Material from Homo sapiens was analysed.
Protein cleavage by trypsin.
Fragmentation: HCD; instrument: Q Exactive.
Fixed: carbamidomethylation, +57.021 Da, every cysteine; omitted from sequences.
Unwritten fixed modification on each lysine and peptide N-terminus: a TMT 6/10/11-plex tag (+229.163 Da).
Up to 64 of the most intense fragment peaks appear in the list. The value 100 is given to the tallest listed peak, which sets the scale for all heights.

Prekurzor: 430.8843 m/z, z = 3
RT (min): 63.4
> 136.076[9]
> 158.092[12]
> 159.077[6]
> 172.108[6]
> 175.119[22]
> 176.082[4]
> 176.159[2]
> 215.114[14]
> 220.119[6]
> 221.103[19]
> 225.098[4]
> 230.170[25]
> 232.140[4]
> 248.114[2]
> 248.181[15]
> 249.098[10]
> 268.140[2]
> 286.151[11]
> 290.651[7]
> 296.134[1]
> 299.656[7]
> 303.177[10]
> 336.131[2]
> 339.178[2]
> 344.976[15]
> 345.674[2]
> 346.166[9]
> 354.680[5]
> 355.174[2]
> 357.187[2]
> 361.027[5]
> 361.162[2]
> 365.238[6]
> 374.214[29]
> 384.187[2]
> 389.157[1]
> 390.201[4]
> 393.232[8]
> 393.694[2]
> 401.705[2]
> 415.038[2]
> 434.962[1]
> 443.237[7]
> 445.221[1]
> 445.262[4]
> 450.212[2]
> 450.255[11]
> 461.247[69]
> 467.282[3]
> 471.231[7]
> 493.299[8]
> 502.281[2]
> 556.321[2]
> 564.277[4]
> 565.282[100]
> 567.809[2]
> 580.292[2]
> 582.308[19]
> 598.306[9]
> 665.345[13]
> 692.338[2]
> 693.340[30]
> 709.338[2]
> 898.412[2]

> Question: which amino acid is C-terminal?
Residue: arginine (R).

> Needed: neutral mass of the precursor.
Using (m/z − 1.00728) × 3, the mass is 1289.631 Da.

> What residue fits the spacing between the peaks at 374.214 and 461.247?
The gap equals 87.033 and corresponds to serine (S), which has a residue mass of 87.032.

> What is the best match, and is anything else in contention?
{"YGDQHSAAGR": "99%"}

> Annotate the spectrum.
b3	565.282
y5	461.247
b4	693.340
y4	374.214
intact tag	230.170
y1	175.119
y2-NH3	215.114
a4	665.345
y1-NH3	158.092
b2	450.255
y3-NH3	286.151
y3	303.177
y6	598.306
imm Y	136.076
b1	393.232
y6^2	299.656
y5-H2O	443.237
y6-H2O^2	290.651
SA internal	159.077
a1	365.238
y7-H2O^2	354.680
y2	232.140
HS internal	225.098
b6-H2O^2	450.212
y4-NH3	357.187
y9	898.412
y7-NH3^2	355.174
y7-NH3	709.338
y6-H2O	580.292
HSA internal	296.134